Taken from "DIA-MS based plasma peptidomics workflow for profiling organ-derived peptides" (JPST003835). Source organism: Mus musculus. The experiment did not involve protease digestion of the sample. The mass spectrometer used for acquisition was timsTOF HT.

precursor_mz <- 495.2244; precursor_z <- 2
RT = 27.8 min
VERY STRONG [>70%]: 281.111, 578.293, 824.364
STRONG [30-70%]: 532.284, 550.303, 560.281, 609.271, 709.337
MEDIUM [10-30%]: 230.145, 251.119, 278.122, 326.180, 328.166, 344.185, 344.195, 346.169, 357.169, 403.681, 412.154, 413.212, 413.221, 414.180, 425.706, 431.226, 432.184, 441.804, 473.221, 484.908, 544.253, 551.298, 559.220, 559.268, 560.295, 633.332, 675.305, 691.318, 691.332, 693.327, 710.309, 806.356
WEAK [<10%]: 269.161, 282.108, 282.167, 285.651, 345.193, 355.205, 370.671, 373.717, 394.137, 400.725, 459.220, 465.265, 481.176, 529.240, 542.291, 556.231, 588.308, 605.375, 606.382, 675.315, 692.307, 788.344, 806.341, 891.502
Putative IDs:
1. GGTKSFMDF (confidence 0.99)
Molecular formula: C44H64N10O14S
Mass error: +1.8 ppm
Share of listed intensity explained: 50%
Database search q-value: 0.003
Precursor neutral mass: 988.434 Da
Assigned peaks: 281.11 = y2 +DF; 412.15 = y3 +M; 559.22 = y4 +F; 344.20 = b4; 431.23 = b5 +S; 578.29 = b6 +F; 709.34 = b7 +M; 824.36 = b8 +D; 394.14 = y3-H2O; 326.18 = b4-H2O; 413.21 = b5-H2O; 560.28 = b6-H2O; 691.32 = b7-H2O; 692.31 = b7-NH3; 346.17 = b7-H2O++; 806.36 = b8-H2O; 403.68 = b8-H2O++; 550.30 = a6; 481.18 = internal-SFMD